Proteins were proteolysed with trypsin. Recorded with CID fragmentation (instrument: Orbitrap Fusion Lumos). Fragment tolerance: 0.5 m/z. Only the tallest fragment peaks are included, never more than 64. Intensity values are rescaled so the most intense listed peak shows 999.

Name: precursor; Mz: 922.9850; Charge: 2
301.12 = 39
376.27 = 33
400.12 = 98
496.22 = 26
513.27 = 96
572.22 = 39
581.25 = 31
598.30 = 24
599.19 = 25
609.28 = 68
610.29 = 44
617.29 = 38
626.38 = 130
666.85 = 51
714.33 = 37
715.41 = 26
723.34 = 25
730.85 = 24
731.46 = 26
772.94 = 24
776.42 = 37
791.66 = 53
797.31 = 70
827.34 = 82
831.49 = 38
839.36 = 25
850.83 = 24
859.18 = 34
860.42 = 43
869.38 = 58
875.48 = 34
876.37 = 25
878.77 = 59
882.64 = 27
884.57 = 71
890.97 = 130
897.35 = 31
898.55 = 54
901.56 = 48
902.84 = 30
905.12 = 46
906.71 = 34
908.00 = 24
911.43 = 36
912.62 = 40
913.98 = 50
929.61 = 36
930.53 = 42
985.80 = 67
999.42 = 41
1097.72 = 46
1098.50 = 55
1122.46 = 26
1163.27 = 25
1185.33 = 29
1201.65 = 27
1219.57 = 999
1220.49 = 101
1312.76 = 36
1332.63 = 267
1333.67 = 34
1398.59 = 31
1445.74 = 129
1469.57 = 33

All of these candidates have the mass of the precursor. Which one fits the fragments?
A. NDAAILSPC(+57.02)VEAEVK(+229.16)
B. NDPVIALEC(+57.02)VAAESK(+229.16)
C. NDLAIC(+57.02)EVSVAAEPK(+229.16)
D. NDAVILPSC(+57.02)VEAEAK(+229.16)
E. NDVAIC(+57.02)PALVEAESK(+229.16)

Choose D, NDAVILPSC(+57.02)VEAEAK(+229.16).

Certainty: 0.99
Assigned peaks: b3 = 301.12; y1 = 376.27; b4 = 400.12; b5-NH3 = 496.22; b5 = 513.27; a6 = 598.30; b6-NH3 = 609.28; b6 = 626.38; y10 2+ = 666.85; b7 = 723.34; y12 2+ = 772.94; y5 = 776.42; y6 = 875.48; precursor-H2O 2+ = 913.98; y8 = 1122.46; y9-H2O = 1201.65; y9 = 1219.57; y9 M+1 = 1220.49; y10 = 1332.63; y10 M+1 = 1333.67; b13 = 1398.59; y11 = 1445.74; b14 = 1469.57